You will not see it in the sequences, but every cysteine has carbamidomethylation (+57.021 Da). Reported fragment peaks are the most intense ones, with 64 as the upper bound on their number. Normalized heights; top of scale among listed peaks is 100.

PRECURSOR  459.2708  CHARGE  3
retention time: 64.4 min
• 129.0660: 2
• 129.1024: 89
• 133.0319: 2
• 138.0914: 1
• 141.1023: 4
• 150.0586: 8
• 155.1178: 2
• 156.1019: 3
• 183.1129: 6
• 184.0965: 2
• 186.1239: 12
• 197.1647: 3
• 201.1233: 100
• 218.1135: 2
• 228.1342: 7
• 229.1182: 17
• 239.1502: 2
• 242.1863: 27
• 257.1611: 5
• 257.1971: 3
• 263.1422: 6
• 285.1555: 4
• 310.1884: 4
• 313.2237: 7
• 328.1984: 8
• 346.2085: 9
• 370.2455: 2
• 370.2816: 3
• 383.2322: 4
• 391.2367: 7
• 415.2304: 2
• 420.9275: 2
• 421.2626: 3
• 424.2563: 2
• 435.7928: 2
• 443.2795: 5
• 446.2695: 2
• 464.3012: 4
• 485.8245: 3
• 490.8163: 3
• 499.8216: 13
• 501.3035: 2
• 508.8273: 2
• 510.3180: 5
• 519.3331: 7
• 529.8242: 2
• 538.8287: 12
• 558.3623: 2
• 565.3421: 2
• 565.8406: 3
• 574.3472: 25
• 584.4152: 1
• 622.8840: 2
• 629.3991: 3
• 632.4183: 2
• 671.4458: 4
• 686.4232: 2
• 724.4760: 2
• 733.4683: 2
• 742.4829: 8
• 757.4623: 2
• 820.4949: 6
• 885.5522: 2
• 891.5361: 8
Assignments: 201.1233 a2+, 242.1863 int LK, 574.3472 y11++, 229.1182 b2+, 186.1239 int GK, 538.8287 y10++, 150.0586 y1+, 328.1984 int AGKA, 891.5361 y8+, 391.2367 y3+, 519.3331 y4+, 263.1422 y2+, 820.4949 y7+, 510.3180 y9++, 257.1611 int AGK, 383.2322 y11+++, 257.1971 int KK, 421.2626 y12+++ isotope, 565.8406 y11-H2O++ isotope, 370.2816 int LKK, 733.4683 y6+, 565.3421 y11-H2O++, 632.4183 y5+, 129.0660 int AG, 420.9275 y12+++, 370.2455 int LAGK, 529.8242 y10-H2O++, 446.2695 y8++
Peptide call: DLAGKASTLKKLM
Probability: 99%
Modified residues: none; Formula: C60H110N16O18S; Error: +0.1 ppm; Stretches of unproven order: none

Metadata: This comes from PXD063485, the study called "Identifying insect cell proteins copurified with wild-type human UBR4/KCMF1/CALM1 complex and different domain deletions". organism=Trichoplusia ni. Sample details: strain: High Five cells; material: purified recombinant human UBR4/KCMF1/CALM1 complex with copurified insect proteins; extract: HisTrap affinity and size-exclusion purification. The protease here was Asp-N. The spectra come from Orbitrap Exploris 480, and fragmentation was by HCD.